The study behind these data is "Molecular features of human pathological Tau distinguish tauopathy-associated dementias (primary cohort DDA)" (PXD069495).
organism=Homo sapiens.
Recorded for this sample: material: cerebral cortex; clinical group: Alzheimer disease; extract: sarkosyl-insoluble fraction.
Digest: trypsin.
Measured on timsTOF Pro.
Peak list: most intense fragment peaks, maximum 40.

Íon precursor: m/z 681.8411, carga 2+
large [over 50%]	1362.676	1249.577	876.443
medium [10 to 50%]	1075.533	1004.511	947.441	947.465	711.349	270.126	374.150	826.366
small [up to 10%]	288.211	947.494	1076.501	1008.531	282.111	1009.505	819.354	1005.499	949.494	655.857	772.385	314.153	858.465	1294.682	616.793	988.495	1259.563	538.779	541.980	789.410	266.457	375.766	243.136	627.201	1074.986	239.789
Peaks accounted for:
789.410 y(6)
876.443 y(7) +S
947.465 y(8) +A
1004.511 y(9) +G
1075.533 y(10) +A
1249.577 y(11) +C(pam)
772.385 y(6)-NH3
616.793 y(11)-NH3++
270.126 b(2)-H2O
374.150 int C(pam)AGA
Matches:
* LC(pam)AGASEDIREK (confidence 99%)
Modified residues: propionamide on C2 | Elemental formula: C55H95N17O21S | Precursor error: +4.9 ppm | Explained intensity: 50% | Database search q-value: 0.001 | Precursor neutral mass: 1361.668 Da